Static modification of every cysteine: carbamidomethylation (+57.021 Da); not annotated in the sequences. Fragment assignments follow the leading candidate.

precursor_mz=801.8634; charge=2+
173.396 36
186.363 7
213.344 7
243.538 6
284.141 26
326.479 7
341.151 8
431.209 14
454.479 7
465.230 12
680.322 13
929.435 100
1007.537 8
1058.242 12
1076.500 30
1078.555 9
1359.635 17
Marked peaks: 284.141 int. PW | 431.209 int. PWF | 680.322 y11++ | 929.435 y8+ | 1076.500 y9+ | 1359.635 y11+
Putative IDs:
- NEPWFPGDEQVER: 0.90
Mods: none | Calculated monoisotopic mass: 1601.7110 Da | Explained intensity: 62% | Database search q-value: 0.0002 | Protein: Pyruvate dehydrogenase E1 component (aceE, A0A0D8FY29) | Stretches of unproven order: N1-E2, P3-W4, P6-R13

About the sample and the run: The sample was obtained from Ferrimicrobium acidiphilum DSM 19497. Experimental condition: run type: fraction series; strain: DSM 19497; material: cells; fraction: basic reverse phase fraction 04. Digestion enzyme: trypsin. Spectra from Orbitrap Fusion, fragmentation method HCD.